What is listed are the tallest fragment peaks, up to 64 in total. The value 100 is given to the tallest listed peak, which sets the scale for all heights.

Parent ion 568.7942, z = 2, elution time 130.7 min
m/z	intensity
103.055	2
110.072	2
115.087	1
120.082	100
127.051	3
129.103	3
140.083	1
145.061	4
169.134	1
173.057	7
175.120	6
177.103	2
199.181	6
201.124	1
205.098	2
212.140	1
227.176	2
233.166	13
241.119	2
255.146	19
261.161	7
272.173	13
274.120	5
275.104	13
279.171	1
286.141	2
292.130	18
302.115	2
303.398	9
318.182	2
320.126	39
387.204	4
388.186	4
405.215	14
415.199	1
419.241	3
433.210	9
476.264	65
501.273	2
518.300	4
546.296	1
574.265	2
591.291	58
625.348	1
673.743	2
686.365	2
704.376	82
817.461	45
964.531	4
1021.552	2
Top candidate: DGLFHEYKK (fairly confident)
PTMs: none
Chemical formula: C53H77N13O15
Calculated mass: 1135.5662 Da
Intensity explained: 39%
Cleavages seen: 4 of 8
Source protein: Protein split ends (spen, Q8SX83)
Observed mass: 1135.574 Da
Order taken from the database: H5-K9
Ion assignments: 120.082 is immonium F, 704.376 is y(5), 405.215 is a(4), 433.210 is b(4), 173.057 is b(2), 964.531 is y(7), 145.061 is a(2), 129.103 is y(1)-H2O, 318.182 is internal-GLF, 1021.552 is y(8), 686.365 is y(5)-H2O, 286.141 is b(3), 110.072 is immonium H, 415.199 is b(4)-H2O

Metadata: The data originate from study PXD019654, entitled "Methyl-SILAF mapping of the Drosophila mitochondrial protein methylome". The biological source of the sample is Drosophila melanogaster. The digestion used trypsin. The peptide ions were fragmented by HCD.